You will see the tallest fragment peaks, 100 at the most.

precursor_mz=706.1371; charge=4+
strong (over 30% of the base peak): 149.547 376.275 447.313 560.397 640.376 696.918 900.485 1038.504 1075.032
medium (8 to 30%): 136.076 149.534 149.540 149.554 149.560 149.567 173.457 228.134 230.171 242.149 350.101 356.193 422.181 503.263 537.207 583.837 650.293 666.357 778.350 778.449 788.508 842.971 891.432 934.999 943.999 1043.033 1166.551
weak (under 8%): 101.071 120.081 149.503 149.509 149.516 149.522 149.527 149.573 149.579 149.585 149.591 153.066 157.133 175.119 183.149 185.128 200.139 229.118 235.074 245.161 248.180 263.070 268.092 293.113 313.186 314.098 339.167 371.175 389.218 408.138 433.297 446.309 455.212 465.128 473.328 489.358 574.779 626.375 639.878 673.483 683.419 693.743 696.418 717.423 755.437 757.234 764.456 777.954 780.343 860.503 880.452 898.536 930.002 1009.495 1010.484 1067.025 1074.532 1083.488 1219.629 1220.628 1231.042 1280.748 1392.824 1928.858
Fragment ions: y1 (376.275); y2 (447.313); y3 (560.397); y4 (673.483); y5 (788.508); b5++ (583.837); b6++ (640.376); b7 (1392.824); b7++ (696.918); b8++ (778.449); b9++ (842.971); b10++ (900.485); b11++ (943.999); b13++ (1075.032); b11-H2O++ (934.999); int. IA-CO (157.133); int. IA (185.128); int. DL (229.118); int. SM(ox) (235.074); int. M(ox)D (263.070); int. YE (293.113); int. DSM(ox) (350.101); int. YED (408.138); int. DSM(ox)D (465.128); immonium Y (136.076); cleaved tag (230.171)
Putative peptide: (tmt)-TK(tmt)YWELIYEDSM(ox)DLIAK(tmt) (prob. 0.99)
Error: -1.2 ppm; Share of listed intensity explained: 49%; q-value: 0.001; Protein match: Citrate synthase, mitochondrial (CS, O75390); Organism: Homo sapiens; Precursor neutral mass: 2820.519 Da

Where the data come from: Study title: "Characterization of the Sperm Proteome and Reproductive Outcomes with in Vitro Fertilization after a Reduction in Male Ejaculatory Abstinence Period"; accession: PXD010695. The sample is from Homo sapiens. The sample: material: sperm from semen; clinical group: normal. Digest: trypsin. For these measurements the instrument was Orbitrap Fusion and fragmentation was done by HCD.